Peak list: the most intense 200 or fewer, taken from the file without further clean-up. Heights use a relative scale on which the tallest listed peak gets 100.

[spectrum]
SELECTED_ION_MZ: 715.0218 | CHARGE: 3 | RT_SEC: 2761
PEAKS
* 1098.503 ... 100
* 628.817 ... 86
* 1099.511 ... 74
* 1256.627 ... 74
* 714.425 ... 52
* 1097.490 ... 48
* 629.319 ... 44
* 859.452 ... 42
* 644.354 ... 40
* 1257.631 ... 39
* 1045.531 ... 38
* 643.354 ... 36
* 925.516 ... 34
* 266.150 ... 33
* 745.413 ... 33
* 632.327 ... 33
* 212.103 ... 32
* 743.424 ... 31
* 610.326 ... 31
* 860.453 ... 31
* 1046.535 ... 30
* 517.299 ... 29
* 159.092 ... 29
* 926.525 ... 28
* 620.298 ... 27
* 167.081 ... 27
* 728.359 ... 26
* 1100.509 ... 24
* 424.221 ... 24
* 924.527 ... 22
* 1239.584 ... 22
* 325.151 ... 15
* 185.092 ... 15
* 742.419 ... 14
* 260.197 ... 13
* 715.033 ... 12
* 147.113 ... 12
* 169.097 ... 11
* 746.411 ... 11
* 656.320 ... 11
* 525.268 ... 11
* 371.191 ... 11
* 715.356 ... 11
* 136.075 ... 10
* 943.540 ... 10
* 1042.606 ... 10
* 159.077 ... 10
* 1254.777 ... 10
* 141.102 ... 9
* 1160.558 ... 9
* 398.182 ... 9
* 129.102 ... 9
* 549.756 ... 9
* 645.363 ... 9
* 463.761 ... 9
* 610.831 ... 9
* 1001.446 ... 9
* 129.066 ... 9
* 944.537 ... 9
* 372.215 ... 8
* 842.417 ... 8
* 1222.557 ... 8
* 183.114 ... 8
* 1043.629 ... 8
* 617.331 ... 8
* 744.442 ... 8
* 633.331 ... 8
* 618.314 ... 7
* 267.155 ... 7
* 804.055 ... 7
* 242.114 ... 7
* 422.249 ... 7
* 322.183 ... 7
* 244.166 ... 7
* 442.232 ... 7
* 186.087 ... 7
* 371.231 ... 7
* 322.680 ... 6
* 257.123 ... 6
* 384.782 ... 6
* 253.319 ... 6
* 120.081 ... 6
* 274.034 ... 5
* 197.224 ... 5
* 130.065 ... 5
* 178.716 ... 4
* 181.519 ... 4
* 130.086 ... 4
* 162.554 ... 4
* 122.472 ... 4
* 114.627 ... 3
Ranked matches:
  ASPSVSTAGQPNWNLDEQLK with an M+1 precursor (good, 90%)
Mods: none
Formula: C92H144N26O33
Calculated mass: 2141.0389 Da
Cleavages seen: 10 of 19
Protein: AT-rich interactive domain-containing protein 3B (ARID3B, Q8IVW6)
Position in protein: 164-183
Taxon: Homo sapiens
Neutral mass: 2142.044 Da (M+1 peak)
Peak identities: y10++ at 628.817; y10 at 1256.627; y10++ iso1 at 629.319; y7 at 859.452; y10 iso1 at 1257.631; y8 at 1045.531; y6 at 745.413; y5 at 632.327; y7 iso1 at 860.453; y8 iso1 at 1046.535; y4 at 517.299; imm. W at 159.092; y10-NH3++ at 620.298; b5-H2O at 424.221; b4-H2O at 325.151; y2 at 260.197; y1 at 147.113; y6 iso1 at 746.411; EQL internal at 371.191; b2 at 159.077; PNW internal at 398.182; y1-H2O at 129.102; y7-NH3 at 842.417; y5 iso1 at 633.331; b5 at 442.232; y3-NH3 at 371.231; AGQ internal at 257.123; y1-NH3 at 130.086

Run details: The sample analysed here came from Homo sapiens. The digesting enzyme was trypsin. Fragmentation: HCD.